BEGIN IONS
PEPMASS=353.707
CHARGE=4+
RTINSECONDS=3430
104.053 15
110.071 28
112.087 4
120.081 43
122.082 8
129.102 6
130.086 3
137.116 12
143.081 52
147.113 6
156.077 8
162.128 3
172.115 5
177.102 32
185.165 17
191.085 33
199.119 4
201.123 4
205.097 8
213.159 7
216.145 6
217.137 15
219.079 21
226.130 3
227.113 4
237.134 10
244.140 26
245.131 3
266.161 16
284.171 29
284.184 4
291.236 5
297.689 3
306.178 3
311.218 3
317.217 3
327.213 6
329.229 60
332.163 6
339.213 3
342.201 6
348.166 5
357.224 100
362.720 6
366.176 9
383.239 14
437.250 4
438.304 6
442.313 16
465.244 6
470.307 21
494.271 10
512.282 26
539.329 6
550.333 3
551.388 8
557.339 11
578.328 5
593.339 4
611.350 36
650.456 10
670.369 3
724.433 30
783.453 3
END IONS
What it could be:
1. RSLLSMLVEVHK - very high
Formula: C62H110N18O17S | Calculated mass: 1410.8017 Da | Bonds covered: 10 of 11 | Taxon: Homo sapiens | Measured neutral mass: 1410.799 Da | Order not fixed by the main ion series: R1-S2
Labelled peaks: y1 = 147.11, y2 = 284.17, y3 = 383.24, y4 = 512.28, y5 = 611.35, y5^2 = 306.18, y6 = 724.43, y6^2 = 362.72, b2 = 244.14, b3 = 357.22, b4 = 470.31, b5 = 557.34, y1-H2O = 129.10, y1-NH3 = 130.09, y2-H2O = 266.16, y4-H2O = 494.27, y5-H2O = 593.34, b2-H2O = 226.13, b2-NH3 = 227.11, b3-H2O = 339.21, b5-H2O = 539.33, b6-H2O = 670.37, b7-H2O = 783.45, a2 = 216.15, a3 = 329.23, a4 = 442.31, int(LV-CO) = 185.17, int(SM-CO) = 191.09, int(SL) = 201.12, int(LV) = 213.16, int(ML-CO) = 217.14, int(SM) = 219.08, int(VH) = 237.13, int(ML) = 245.13, int(LSM) = 332.16, int(LVE) = 342.20, int(EVH-H2O) = 348.17, int(EVH) = 366.18, int(VEVH) = 465.24, imm. M = 104.05, imm. H = 110.07, imm. R-NH3 = 112.09

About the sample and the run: Organism(s): Homo sapiens. Sample details: strain: HEK293; material: cells; method: SILAC labelling; fraction: 13. Digest: trypsin. Fragmentation by HCD.